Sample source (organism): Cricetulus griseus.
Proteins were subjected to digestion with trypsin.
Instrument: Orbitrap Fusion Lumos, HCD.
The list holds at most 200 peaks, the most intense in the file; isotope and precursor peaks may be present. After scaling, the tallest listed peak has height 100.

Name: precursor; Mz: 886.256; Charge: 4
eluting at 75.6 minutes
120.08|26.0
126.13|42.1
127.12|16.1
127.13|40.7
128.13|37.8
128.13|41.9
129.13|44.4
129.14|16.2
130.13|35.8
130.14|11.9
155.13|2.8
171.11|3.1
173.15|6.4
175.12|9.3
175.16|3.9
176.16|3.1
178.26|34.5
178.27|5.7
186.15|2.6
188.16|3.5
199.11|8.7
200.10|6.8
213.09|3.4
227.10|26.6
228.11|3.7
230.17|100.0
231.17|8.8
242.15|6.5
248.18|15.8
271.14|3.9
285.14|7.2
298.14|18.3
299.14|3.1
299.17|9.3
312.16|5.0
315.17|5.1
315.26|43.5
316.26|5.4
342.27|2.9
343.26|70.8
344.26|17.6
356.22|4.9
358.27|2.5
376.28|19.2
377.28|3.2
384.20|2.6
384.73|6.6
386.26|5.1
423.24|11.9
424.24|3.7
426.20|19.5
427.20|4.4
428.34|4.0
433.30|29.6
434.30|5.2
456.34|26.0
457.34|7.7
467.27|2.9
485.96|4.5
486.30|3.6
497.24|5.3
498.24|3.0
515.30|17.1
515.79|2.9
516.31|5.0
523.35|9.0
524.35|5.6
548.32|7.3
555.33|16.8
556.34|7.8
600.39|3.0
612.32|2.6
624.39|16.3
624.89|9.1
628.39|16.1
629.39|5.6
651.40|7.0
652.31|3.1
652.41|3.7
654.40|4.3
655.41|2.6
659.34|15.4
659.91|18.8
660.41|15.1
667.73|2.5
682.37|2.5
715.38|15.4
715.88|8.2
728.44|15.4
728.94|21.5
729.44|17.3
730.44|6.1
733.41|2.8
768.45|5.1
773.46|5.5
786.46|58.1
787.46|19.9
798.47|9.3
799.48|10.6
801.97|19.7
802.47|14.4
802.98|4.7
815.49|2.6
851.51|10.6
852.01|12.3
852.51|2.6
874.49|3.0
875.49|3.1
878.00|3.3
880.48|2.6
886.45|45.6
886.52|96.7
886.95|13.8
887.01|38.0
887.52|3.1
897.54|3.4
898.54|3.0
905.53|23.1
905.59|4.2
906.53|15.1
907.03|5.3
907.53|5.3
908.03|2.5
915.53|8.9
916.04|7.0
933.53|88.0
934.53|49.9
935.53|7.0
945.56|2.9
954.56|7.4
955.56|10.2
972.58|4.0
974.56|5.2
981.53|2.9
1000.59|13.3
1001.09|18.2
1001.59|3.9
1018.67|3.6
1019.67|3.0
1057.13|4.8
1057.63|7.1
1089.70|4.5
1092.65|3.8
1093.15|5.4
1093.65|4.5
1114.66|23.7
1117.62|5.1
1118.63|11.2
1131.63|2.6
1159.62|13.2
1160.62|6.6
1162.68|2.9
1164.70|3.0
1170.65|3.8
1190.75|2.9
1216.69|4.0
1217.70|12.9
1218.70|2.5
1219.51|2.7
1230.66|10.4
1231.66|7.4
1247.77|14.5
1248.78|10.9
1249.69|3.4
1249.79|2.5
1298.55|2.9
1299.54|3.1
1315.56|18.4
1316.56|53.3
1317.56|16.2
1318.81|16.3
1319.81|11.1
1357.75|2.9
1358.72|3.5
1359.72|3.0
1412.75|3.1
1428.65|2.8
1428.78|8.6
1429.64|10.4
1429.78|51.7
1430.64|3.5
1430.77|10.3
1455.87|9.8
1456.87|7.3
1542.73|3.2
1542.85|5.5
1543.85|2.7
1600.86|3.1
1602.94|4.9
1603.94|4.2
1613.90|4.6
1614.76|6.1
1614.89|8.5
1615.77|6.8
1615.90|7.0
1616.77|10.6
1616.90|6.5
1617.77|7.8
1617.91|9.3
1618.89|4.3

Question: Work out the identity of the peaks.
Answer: 120.08 immonium F, 126.13 tag reporter, 127.12 tag reporter, 127.13 tag reporter, 128.13 tag reporter, 128.13 tag reporter, 129.13 tag reporter, 129.14 tag reporter, 130.13 tag reporter, 130.14 tag reporter, 230.17 intact tag, 231.17 intact tag isotope, 242.15 internal ALG, 271.14 internal AQA, 298.14 internal PEA, 299.14 internal PEA isotope, 299.17 internal GLQ, 358.27 a(2), 376.28 y(1), 377.28 y(1) isotope, 384.20 internal VFH, 386.26 b(2), 426.20 internal PEAQ, 427.20 internal PEAQ isotope, 433.30 y(2), 434.30 y(2) isotope, 485.96 y(10)+++, 486.30 y(10)+++ isotope, 497.24 internal PEAQA, 498.24 internal PEAQA isotope, 515.30 b(3), 516.31 b(3) isotope, 548.32 y(3), 600.39 a(4), 624.39 y(8)++, 624.89 y(8)++ isotope, 628.39 b(4), 629.39 b(4) isotope, 659.91 y(9)++, 660.41 y(9)++ isotope, 728.44 y(10)++, 728.94 y(10)++ isotope, 729.44 y(10)++ 2nd isotope, 768.45 b(6)-H2O, 786.46 b(6), 787.46 b(6) isotope, 801.97 y(11)++, 802.47 y(11)++ isotope, 802.98 y(11)++ 2nd isotope, 851.51 y(12)++, 852.01 y(12)++ isotope, 852.51 y(12)++ 2nd isotope, 905.53 a(7), 905.59 y(4), 906.53 a(7) isotope, 907.53 a(7) 2nd isotope, 915.53 y(13)++, 916.04 y(13)++ isotope, 933.53 b(7), 934.53 b(7) isotope, 935.53 b(7) 2nd isotope, 1000.59 y(15)++, 1001.09 y(15)++ isotope, 1001.59 y(15)++ 2nd isotope, 1018.67 y(5), 1019.67 y(5) isotope, 1057.13 y(16)++, 1057.63 y(16)++ isotope, 1089.70 y(6), 1092.65 y(17)++, 1093.15 y(17)++ isotope, 1093.65 y(17)++ 2nd isotope, 1131.63 a(9), 1159.62 b(9), 1160.62 b(9) isotope, 1190.75 y(7), 1230.66 b(10), 1231.66 b(10) isotope, 1247.77 y(8), 1248.78 y(8) isotope, 1249.79 y(8) 2nd isotope, 1318.81 y(9), 1319.81 y(9) isotope, 1358.72 b(11), 1359.72 b(11) isotope, 1455.87 y(10), 1456.87 y(10) isotope, 1602.94 y(11), 1603.94 y(11) isotope

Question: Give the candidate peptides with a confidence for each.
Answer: (tmt)-GVEITGFPEAQALGLQVFHAGTALK(tmt)DGK(tmt) [99%]

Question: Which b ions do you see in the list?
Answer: b2, b3, b4, b6, b7, b9, b10 and b11.

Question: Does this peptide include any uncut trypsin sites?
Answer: The count is 1, after K25.